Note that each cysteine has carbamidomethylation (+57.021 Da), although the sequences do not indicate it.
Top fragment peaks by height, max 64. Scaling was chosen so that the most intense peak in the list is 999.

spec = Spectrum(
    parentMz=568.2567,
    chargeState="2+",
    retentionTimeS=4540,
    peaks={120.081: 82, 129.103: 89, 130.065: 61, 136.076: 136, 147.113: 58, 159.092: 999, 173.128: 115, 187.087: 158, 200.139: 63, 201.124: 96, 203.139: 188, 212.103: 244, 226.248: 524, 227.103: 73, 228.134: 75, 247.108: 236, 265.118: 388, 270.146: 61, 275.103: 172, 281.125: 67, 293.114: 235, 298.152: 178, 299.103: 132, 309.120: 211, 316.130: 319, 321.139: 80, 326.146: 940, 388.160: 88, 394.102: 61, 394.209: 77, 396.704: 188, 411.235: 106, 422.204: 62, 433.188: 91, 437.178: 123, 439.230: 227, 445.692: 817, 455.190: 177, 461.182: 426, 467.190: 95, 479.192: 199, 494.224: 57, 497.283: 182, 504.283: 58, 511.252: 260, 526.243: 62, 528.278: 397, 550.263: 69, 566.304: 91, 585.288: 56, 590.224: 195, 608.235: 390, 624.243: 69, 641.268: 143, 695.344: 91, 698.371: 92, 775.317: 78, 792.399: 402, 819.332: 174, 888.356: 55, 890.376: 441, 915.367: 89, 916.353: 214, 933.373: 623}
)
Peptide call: EYWEPNNLA
Probability correct: 0.99
Not ruled out: none found
Formula: C52H70N12O17
Precursor mass error: +0.6 ppm
Bonds covered: 5 of 8
Precursor neutral mass: 1134.499 Da
Peptide ends: one end was not made by the enzyme
Matched peaks:
Y immonium 136.076
W immonium 159.092
y2 203.139
a2 265.118
b2-H2O 275.103
b2 293.114
PNN internal 326.146
PNNL internal 439.230
EPNN internal 455.190
b3-H2O 461.182
b3 479.192
y5-NH3 511.252
y5 528.278
b4-H2O 590.224
b4 608.235
b6 819.332
b7-H2O 915.367
b7-NH3 916.353
b7 933.373

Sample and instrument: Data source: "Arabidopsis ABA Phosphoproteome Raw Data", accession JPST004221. This one is from Arabidopsis thaliana. Phosphopeptides enriched by HAMMOC (hydroxy acid-modified metal oxide chromatography); label-free quantification by data-dependent acquisition on a Q Exactive. Conditions of this sample: strain: Col-0; genotype: wild type; material: shoot; treatment: abscisic acid (ABA); dose: 50 µM; time: 90 min; extract: phosphopeptide enrichment (HAMMOC). Protease for the digest: trypsin. Fragmentation by HCD; spectra measured on Q Exactive.